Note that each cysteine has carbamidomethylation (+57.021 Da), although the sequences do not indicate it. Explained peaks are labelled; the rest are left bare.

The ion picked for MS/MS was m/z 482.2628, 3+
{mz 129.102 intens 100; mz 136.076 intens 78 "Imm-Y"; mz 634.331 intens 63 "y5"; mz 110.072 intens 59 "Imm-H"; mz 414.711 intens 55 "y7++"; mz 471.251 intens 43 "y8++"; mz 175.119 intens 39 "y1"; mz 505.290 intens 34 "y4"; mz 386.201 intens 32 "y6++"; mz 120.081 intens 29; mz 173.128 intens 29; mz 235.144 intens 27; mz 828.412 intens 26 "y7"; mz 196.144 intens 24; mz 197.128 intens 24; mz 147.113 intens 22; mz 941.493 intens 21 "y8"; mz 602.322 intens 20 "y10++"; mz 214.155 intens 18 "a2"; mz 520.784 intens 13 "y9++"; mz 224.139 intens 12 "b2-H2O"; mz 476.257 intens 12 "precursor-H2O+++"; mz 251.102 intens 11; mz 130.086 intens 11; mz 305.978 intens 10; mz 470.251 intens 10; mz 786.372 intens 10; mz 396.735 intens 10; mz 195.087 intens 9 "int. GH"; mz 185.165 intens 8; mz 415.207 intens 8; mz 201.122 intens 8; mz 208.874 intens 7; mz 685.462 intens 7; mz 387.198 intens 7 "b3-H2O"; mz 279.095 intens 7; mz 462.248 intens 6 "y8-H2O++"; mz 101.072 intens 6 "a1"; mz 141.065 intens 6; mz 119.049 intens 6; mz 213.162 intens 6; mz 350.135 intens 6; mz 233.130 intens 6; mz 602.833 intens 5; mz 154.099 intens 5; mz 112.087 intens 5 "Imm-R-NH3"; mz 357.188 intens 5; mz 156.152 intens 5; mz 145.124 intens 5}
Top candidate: QLYVLGHEAMKR
P(correct): 99%
Also possible: none close
Modified residues: none; Elemental formula: C64H105N19O17S; Bond coverage: 8 of 11; Protein: Ubiquitin-like modifier-activating enzyme 1 (UBA1, P22314); Protein positions: 58-69; Organism: Homo sapiens; Observed mass: 1443.767 Da; Residues the ladder does not order: Q1-L2, A9-K11

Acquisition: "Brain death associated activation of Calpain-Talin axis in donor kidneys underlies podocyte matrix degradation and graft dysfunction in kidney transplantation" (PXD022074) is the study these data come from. Source organism: Homo sapiens. Experimental condition: run type: fraction series; material: kidney cortex biopsy, pooled; fraction: gel slice 07. The peptides result from digestion with trypsin. Which instrument? Q Exactive HF.